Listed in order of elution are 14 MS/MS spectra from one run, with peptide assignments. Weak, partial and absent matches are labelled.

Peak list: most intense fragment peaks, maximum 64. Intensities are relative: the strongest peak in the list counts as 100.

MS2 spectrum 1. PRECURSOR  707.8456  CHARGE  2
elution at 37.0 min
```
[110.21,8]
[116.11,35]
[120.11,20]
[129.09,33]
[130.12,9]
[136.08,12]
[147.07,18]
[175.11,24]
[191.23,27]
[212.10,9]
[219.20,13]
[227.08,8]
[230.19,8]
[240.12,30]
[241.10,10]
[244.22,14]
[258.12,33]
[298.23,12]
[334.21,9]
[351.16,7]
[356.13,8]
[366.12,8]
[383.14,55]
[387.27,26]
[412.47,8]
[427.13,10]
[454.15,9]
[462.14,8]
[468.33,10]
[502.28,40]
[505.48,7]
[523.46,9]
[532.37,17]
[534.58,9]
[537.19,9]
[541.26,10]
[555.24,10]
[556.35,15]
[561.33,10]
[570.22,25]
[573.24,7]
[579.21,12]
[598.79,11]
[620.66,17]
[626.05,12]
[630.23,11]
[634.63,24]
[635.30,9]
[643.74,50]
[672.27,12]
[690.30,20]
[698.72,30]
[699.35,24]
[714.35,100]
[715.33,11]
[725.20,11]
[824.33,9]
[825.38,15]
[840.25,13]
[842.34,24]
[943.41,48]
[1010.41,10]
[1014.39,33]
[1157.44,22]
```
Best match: EQE(me)ATQPDDVIR - fairly high
Mods: methylation on E3
Precursor error: +2.2 ppm
Intensity explained: 51%
Fragment matches: y_6+ = 714.35, b_3-H2O+ = 383.14, y_11++ = 643.74, y_8+ = 943.41, y_4+ = 502.28, y_9+ = 1014.39, b_2+ = 258.12, precursor-H2O++ = 698.72, b_2-H2O+ = 240.12, y_3+ = 387.27, y_7+ = 842.34, y_1+ = 175.11, y_10+ = 1157.44, y_7-NH3+ = 825.38, y_10++ = 579.21, y_6+ isotope = 715.33, b_9-H2O+ = 1010.41, b_5-H2O+ = 555.24, b_4-H2O+ = 454.15, a_2+ = 230.19, b_5+ = 573.24

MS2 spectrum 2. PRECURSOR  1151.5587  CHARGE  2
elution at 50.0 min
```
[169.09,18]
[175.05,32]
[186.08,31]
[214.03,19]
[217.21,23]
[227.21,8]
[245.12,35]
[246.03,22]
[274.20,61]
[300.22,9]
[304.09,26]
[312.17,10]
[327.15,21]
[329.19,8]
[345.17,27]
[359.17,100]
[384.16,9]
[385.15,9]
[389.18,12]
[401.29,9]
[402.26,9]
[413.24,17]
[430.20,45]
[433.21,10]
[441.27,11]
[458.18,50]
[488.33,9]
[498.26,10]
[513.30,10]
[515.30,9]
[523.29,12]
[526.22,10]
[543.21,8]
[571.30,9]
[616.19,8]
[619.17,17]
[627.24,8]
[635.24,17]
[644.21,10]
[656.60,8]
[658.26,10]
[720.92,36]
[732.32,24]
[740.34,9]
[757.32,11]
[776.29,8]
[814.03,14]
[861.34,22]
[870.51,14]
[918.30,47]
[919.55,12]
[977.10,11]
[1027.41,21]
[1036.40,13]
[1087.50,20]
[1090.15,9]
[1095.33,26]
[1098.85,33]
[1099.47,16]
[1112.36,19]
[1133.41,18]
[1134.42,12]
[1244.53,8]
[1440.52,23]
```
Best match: IMNVLGEPVDMK(cam)GEIGEEER - medium
Fragment matches: b_3+ = 359.17, b_4+ = 458.18, y_8+ = 918.30, a_4+ = 430.20, b_2+ = 245.12, y_1+ = 175.05, y_2+ = 304.09, y_6+ = 732.32, a_2+ = 217.21, y_7+ = 861.34, y_5+ = 619.17, b_7+ = 757.32, b_4-NH3+ = 441.27, y_3+ = 433.21, b_7-NH3+ = 740.34, b_5+ = 571.30, a_5+ = 543.21

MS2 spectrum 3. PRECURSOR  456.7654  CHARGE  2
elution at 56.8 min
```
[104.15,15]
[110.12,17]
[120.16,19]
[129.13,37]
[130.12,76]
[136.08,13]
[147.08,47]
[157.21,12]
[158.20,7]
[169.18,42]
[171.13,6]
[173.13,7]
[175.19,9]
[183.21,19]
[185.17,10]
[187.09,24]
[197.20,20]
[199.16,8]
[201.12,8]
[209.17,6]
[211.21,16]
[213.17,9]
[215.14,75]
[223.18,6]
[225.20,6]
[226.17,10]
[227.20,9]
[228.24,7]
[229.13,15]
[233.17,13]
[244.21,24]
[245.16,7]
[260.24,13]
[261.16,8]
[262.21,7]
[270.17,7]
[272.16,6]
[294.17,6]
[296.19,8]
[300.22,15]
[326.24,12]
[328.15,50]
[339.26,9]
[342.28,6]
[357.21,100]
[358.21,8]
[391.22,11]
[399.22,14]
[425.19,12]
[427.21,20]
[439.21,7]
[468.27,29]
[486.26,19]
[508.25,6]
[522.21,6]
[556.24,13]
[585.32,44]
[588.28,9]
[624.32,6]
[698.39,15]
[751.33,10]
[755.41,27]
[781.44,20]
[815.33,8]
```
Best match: (+26)-MGLVEPLK - fairly high
Mods: an acetaldehyde adduct on the N-terminus
Precursor error: +1.3 ppm
Intensity explained: 58%
Fragment matches: y_3+ = 357.21, a_1+ = 130.12, b_2+ = 215.14, b_3+ = 328.15, y_1+ = 147.08, y_5+ = 585.32, y_1-H2O+ = 129.13, y_4-H2O+ = 468.27, y_7+ = 755.41, a_2+ = 187.09, b_4+ = 427.21, y_4+ = 486.26, y_6+ = 698.39, M immonium = 104.15, a_3+ = 300.22, a_4+ = 399.22, y_2+ = 260.24, b_5+ = 556.24, y_3-H2O+ = 339.26, y_3+ isotope = 358.21

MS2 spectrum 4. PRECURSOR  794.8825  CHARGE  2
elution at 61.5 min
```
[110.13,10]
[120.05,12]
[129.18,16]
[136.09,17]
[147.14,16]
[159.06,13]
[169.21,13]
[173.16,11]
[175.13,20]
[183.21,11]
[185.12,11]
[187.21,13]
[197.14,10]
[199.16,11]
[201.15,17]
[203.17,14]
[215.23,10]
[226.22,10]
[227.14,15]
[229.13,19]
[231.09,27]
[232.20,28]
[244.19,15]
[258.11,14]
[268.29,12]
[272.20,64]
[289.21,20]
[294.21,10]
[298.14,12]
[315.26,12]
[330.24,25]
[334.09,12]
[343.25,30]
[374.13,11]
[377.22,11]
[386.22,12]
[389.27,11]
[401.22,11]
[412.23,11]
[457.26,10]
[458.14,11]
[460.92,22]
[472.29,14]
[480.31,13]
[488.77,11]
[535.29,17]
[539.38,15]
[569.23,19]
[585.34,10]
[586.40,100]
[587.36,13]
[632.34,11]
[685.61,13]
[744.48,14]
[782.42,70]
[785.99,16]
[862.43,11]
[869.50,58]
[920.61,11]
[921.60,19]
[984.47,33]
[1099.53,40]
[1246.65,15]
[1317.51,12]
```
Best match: TGIAFDDSPVPAQ(deam)NR - medium; else TGIAFDDSPVPAQN(deam)R - very low
Too few site-determining ions to place the modification firmly.
Fragment matches (first sequence): y_5+ = 586.40, y_7+ = 782.42, b_3+ = 272.20, y_8+ = 869.50, y_10+ = 1099.53, y_9+ = 984.47, b_4+ = 343.25, y_2+ = 289.21, y_1+ = 175.13, precursor-H2O++ = 785.99, a_3+ = 244.19, y_11+ = 1246.65, y_14++ = 744.48, b_5-H2O+ or y_4-NH3+ = 472.29, b_2+ = 159.06, F immonium = 120.05, y_12+ = 1317.51, a_4+ = 315.26, y_3-NH3+ = 401.22

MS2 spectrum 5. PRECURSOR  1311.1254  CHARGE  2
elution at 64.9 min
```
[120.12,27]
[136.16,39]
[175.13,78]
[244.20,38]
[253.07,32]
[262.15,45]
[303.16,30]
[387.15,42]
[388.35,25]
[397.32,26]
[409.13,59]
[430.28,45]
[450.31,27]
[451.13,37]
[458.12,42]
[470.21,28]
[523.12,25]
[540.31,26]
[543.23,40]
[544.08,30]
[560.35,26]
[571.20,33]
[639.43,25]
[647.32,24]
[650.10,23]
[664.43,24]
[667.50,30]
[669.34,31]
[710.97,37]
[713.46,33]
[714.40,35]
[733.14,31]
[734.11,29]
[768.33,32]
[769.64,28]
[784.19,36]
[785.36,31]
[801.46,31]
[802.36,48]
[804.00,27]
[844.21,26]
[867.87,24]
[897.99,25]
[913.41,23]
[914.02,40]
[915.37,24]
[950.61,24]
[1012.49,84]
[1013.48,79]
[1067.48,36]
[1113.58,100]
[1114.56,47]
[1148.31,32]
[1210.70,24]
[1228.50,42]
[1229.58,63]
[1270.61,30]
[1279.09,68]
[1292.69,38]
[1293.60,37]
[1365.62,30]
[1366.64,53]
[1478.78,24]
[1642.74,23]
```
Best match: FNM(ox)PSSDAIYLHDTPNHTLFQR picked at isotope +1 - high
Mods: oxidation on M3
Intensity explained: 31%
Fragment matches: y_9+ = 1113.58, y_8+ = 1012.49, y_1+ = 175.13, b_3+ = 409.13, y_9+ isotope = 1114.56, b_2+ = 262.15, y_10+ = 1228.50, Y immonium = 136.16, y_6+ = 801.46, y_11+ = 1365.62, y_2+ = 303.16, y_3+ = 450.31, y_12+ = 1478.78, y_5+ = 664.43, y_7+ = 915.37, y_5-NH3+ = 647.32, y_15++ = 913.41

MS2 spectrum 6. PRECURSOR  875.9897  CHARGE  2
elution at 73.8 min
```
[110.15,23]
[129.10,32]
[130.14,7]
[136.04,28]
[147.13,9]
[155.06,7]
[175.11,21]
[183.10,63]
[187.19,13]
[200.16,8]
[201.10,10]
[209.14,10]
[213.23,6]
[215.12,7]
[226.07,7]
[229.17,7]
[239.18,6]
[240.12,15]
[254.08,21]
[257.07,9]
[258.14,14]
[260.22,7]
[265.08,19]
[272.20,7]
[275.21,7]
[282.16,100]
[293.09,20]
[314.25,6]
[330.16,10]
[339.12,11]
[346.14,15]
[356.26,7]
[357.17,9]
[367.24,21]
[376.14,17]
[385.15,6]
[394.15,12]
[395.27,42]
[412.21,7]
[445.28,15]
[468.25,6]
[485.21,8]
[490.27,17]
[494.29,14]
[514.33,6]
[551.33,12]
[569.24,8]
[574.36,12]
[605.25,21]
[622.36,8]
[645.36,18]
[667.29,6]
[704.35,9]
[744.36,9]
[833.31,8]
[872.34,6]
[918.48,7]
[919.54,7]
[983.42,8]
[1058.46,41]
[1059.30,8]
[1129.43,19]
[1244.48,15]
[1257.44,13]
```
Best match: (+26)-VGVIVGAEQQVAEVAQK - fairly high
Mods: an acetaldehyde adduct on the N-terminus
Precursor error: +1.3 ppm
Intensity explained: 49%
Fragment matches: b_3+ = 282.16, b_2+ = 183.10, b_4+ = 395.27, y_1-H2O+ = 129.10, a_4+ = 367.24, a_3+ = 254.08, y_10+ = 1129.43, y_6+ = 645.36, y_4+ = 445.28, y_3+ = 346.14, y_2-NH3+ = 258.14, b_5+ = 494.29, y_5+ = 574.36, b_6+ = 551.33, y_2-H2O+ = 257.07, y_1+ = 147.13, y_7+ = 744.36, y_9-NH3+ = 983.42, b_7+ = 622.36, a_2+ = 155.06, y_2+ = 275.21, y_8+ = 872.34

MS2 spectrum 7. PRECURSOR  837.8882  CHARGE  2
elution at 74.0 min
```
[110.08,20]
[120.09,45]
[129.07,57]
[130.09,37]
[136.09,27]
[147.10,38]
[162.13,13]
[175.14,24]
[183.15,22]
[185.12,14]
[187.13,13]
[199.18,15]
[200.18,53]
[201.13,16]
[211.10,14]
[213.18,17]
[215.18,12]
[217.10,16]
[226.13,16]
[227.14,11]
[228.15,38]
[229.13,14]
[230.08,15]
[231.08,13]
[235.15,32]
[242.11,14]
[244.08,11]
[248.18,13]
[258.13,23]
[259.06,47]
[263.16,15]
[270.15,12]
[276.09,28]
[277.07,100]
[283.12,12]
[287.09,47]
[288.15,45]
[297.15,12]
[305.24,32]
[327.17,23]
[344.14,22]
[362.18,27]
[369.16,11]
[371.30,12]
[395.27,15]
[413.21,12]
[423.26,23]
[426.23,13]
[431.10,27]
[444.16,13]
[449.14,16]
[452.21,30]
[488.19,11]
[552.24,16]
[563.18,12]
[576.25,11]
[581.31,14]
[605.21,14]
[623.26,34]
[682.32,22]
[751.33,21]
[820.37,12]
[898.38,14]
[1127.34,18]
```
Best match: (ac)-DFGSVDNFKAEFEK - medium
Fragment matches: a_2+ = 277.07, y_1-H2O+ = 129.07, b_2-H2O+ = 287.09, F immonium = 120.09, y_1+ = 147.10, y_5+ = 623.26, b_2+ = 305.24, y_2+ = 276.09, b_4-H2O+ = 431.10, b_3+ = 362.18, y_3+ = 423.26, y_2-H2O+ = 258.13, b_3-H2O+ = 344.14, y_6+ = 751.33, y_4+ = 552.24, b_4+ = 449.14, y_7+ = 898.38

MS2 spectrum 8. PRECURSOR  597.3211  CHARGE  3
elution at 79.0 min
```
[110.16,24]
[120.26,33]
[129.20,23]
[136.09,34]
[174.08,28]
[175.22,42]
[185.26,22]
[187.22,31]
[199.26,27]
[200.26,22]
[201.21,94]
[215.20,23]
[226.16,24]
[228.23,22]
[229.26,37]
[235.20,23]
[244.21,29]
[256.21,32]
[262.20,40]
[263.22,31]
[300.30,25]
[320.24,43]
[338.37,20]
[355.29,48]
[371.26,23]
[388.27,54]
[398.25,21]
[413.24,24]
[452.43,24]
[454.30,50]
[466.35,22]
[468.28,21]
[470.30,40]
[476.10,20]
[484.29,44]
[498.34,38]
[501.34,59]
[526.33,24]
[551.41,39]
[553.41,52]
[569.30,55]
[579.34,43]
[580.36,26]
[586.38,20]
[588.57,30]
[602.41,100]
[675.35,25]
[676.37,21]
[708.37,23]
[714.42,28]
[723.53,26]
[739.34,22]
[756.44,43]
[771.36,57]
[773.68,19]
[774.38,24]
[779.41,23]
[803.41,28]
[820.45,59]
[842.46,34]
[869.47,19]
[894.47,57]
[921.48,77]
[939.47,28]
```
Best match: DLDKNLGLTW(diox)TLNVR - fairly high
Mods: dioxidation on W10
Precursor error: +2.5 ppm
Intensity explained: 36%
Fragment matches: y_5+ = 602.41, a_2+ = 201.21, y_7+ = 921.48, y_6+ = 820.45, y_4+ = 501.34, b_5-NH3+ = 569.30, y_3+ = 388.27, b_4-H2O+ = 454.30, b_7+ = 756.44, y_1+ = 175.22, b_2+ = 229.26, y_2-H2O+ = 256.21, y_6-NH3+ = 803.41, y_7-H2O++ = 452.43, y_3-NH3+ = 371.26, b_8+ = 869.47

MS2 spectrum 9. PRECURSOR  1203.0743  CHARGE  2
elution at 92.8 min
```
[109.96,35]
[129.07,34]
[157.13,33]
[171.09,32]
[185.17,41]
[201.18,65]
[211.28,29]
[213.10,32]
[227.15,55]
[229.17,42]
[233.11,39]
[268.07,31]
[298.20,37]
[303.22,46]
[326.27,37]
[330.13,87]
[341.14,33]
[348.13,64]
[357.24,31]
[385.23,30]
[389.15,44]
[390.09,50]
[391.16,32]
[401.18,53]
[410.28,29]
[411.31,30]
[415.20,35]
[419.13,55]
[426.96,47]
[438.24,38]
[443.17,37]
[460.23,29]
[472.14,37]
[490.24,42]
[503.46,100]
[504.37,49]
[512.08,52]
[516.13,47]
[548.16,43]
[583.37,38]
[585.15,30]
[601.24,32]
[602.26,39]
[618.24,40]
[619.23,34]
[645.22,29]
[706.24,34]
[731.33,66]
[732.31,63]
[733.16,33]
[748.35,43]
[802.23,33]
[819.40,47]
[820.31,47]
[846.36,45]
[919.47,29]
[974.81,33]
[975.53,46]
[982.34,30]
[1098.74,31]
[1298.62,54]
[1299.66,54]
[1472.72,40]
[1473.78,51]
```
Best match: unidentified

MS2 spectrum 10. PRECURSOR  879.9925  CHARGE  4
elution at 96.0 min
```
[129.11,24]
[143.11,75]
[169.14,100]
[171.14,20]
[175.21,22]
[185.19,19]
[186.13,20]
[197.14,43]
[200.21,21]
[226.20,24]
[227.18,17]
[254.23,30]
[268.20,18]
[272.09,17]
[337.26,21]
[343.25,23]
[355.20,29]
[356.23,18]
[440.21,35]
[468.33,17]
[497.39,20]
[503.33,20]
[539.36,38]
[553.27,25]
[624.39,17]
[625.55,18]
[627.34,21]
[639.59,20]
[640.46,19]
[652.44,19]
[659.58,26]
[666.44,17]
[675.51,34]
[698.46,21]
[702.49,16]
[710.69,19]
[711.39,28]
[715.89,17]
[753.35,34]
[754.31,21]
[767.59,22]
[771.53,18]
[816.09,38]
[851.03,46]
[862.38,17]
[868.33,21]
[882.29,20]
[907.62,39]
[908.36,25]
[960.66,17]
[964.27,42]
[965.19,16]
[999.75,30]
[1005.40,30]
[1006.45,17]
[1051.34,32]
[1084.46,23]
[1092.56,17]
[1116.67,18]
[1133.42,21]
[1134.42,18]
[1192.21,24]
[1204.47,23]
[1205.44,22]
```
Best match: no peptide assigned

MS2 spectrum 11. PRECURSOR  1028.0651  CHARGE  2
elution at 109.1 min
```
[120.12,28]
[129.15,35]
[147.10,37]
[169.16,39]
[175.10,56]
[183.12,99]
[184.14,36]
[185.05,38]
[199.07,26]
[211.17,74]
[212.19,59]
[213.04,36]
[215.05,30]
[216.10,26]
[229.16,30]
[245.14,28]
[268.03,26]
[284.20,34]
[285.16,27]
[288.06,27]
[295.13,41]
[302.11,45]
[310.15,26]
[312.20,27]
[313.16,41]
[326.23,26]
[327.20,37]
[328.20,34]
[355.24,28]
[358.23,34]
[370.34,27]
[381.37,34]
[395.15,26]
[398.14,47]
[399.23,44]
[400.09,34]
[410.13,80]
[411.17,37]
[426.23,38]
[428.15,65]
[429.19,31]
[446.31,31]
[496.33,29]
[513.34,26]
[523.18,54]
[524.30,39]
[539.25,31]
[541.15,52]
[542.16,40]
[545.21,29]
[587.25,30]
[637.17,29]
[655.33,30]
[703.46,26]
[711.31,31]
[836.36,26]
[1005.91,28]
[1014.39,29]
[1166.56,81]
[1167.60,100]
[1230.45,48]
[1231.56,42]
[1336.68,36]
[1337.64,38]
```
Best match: DPNTLIGLPLIALC(cam)QM(ox)LR picked at isotope +1 - high
Mods: carbamidomethylation on C14 and oxidation on M16
Intensity explained: 27%
Fragment matches: b_4-H2O+ = 410.13, b_4+ = 428.15, y_1+ = 175.10, b_5-H2O+ = 523.18, b_5+ = 541.15, y_10+ = 1230.45, y_10+ isotope = 1231.56, a_2+ = 185.05, b_3+ = 327.20, b_7+ = 711.31, b_6-NH3+ = 637.17, y_4-H2O+ = 545.21, y_2+ = 288.06, a_5+ = 513.34, y_6+ = 836.36, b_3-NH3+ = 310.15

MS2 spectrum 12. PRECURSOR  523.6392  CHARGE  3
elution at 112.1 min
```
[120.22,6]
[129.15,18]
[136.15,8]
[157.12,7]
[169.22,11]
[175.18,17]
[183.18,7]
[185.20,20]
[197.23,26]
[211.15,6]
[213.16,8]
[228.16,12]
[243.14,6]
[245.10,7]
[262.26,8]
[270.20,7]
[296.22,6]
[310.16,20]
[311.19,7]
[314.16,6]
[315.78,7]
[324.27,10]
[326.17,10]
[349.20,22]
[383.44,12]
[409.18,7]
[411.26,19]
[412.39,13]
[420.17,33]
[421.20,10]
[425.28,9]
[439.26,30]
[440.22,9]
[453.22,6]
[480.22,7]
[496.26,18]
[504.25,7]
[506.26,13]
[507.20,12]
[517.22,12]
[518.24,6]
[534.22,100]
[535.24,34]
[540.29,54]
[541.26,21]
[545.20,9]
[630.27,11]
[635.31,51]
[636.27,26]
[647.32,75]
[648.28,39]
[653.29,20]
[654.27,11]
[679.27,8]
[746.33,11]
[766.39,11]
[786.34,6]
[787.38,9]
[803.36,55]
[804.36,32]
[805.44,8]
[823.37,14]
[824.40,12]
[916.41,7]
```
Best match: (+26)-LGLETLLGVLNASSR - fairly high
Mods: an acetaldehyde adduct on the N-terminus
Precursor error: +1.5 ppm
Intensity explained: 72%
Fragment matches: y_5+ = 534.22, y_6+ = 647.32, y_8+ = 803.36, b_5+ = 540.29, b_6-H2O+ = 635.31, y_6+ isotope = 648.28, y_5+ isotope = 535.24, y_4+ = 420.17, y_8+ isotope = 804.36, b_4+ = 439.26, b_2+ = 197.23, b_6-H2O+ isotope = 636.27, y_3+ = 349.20, b_5+ isotope = 541.26, b_3+ = 310.16, b_6+ = 653.29, a_4+ = 411.26, y_1+ or y_3++ = 175.18, b_8+ = 823.37, y_10-H2O++ = 506.26, y_5-NH3+ = 517.22, y_7+ = 746.33, y_12++ or y_6-NH3+ = 630.27, b_7+ = 766.39, y_6++ = 324.27, b_4+ isotope = 440.22, y_2+ = 262.26, y_1-H2O+ = 157.12, y_2-NH3+ = 245.10, y_9+ = 916.41, y_8-NH3+ = 786.34

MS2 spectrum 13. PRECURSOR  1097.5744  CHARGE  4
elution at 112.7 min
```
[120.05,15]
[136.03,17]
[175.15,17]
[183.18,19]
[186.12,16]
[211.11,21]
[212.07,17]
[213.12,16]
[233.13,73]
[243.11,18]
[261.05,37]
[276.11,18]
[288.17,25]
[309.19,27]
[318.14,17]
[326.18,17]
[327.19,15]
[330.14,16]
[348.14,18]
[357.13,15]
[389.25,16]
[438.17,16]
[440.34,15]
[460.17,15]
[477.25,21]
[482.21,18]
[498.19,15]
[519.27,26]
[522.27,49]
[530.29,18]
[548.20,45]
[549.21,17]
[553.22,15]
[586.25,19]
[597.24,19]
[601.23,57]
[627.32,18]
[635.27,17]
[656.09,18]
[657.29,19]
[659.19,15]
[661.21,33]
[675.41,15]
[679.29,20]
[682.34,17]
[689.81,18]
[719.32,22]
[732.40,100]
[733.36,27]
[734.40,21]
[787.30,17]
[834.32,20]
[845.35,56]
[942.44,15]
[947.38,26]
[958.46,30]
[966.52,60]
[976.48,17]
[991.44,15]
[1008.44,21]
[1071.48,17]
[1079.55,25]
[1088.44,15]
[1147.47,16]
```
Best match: (+26)-AYSEALIAQHVTGTGVINPDLYNALVDNNVEAYLPLPHLR - low
Fragment matches: y_6+ = 732.40, a_2+ = 233.13, b_8+ = 845.35, y_4+ = 522.27, b_5+ = 548.20, b_2+ = 261.05, b_6+ = 661.21, y_6+ isotope = 733.36, y_2+ = 288.17, y_9+ = 1079.55, b_4+ = 477.25, y_8+ = 1008.44, b_2-H2O+ = 243.11, b_3+ = 348.14, Y immonium = 136.03, y_5++ = 318.14, y_5+ = 635.27, b_5+ isotope = 549.21, y_1+ = 175.15, b_3-H2O+ = 330.14

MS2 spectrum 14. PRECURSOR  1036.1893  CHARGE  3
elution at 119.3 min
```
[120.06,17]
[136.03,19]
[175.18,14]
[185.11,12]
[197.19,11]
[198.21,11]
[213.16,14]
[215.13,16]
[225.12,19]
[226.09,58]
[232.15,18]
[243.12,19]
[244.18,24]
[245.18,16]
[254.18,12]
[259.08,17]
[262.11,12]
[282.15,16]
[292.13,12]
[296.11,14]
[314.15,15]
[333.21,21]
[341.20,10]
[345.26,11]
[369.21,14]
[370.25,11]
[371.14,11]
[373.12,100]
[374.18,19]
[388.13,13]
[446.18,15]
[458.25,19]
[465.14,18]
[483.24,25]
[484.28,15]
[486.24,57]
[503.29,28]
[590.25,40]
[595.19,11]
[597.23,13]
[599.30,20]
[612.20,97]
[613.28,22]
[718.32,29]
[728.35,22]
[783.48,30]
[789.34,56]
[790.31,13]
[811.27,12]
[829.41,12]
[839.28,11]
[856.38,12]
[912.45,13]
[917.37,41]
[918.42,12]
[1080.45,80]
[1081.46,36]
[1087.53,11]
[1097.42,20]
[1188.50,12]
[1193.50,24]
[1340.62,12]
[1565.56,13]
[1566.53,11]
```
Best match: (pyro)-ELGSNEPFQLLETTPQFIYQAQSGLTGR - medium
Fragment matches: b_6+ = 612.20, y_10+ = 1080.45, y_5-NH3+ = 486.24, y_8+ = 789.34, y_9+ = 917.37, y_6+ = 590.25, y_10+ isotope = 1081.46, y_14++ = 783.48, y_7+ = 718.32, y_5+ = 503.29, b_5+ = 483.24, y_11+ or b_11-NH3+ = 1193.50, b_6+ isotope = 613.28, y_3+ = 333.21, b_10+ = 1097.42, b_2+ = 225.12, Y immonium = 136.03, b_5-H2O+ = 465.14, y_2+ = 232.15, F immonium = 120.06, b_3+ = 282.15, y_4+ = 446.18, y_1+ = 175.18, b_4+ = 369.21, y_8+ isotope = 790.31, y_11++ = 597.23, b_8+ = 856.38, y_12+ = 1340.62, a_3+ = 254.18, y_9+ isotope = 918.42, b_6-NH3+ = 595.19, b_8-NH3+ = 839.28

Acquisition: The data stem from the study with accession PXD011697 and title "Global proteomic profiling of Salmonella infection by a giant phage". Source organism: Salmonella phage SPN3US. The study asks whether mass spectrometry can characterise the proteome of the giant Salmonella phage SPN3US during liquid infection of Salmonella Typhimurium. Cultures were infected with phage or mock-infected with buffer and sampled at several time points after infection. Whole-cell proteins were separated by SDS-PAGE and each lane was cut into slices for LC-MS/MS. Experimental condition: material: cells; medium: M9CA medium with glucose. Cleavage enzyme: trypsin. Mass spectrometer: Orbitrap Fusion Lumos. MS2 resolution: low (0.5 m/z tolerance).